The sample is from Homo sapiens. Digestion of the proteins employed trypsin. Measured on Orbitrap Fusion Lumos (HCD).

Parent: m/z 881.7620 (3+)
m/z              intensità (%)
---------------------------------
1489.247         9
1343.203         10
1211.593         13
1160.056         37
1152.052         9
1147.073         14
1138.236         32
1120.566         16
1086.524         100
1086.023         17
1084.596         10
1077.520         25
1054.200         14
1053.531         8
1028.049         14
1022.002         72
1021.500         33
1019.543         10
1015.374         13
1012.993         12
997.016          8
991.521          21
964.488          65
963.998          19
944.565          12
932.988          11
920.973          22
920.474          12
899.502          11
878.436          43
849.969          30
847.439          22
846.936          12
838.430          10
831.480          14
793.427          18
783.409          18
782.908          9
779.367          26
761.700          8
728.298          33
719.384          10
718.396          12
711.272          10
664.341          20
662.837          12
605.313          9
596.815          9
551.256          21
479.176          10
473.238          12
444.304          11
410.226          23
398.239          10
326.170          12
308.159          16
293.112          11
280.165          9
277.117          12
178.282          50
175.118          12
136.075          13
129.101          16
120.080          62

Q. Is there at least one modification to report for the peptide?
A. Yes. Reportable: cyclisation to pyroglutamate on the N-terminus.

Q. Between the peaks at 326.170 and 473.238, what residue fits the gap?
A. The spacing of 147.068 matches phenylalanine (F), whose residue mass is 147.068.

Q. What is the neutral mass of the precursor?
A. Subtract 1.00728 from the m/z and multiply the result by 3: 2642.264 Da.

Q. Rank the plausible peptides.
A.
1. [-17.0265]-QTLFEDSFQQIMNMKPYDLRR - 99%

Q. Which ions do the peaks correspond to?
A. immonium F (120.080), immonium Y (136.075), y1 (175.118), y4^2 (280.165), b3-H2O (308.159), b3 (326.170), y6^2 (410.226), y3 (444.304), b4 (473.238), int(FEDS) (479.176), y9^2 (596.815), y12^2 (782.908), y13-NH3^2 (838.430), y13^2 (846.936), y13^2 isotope (847.439), y14^2 (920.474), y14^2 isotope (920.973), y16-NH3^2 (1012.993), y16^2 (1021.500), y16^2 isotope (1022.002), y17^2 (1086.023)

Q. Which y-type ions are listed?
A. y1, y3, y4, y6, y9, y12, y13, y14, y16 and y17.

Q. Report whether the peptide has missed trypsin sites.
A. 1 altogether: after R20.

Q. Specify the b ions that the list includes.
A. b3 and b4.

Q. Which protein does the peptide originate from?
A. NEDD4-like E3 ubiquitin-protein ligase WWP2 (WWP2, O00308), residues 522 to 542.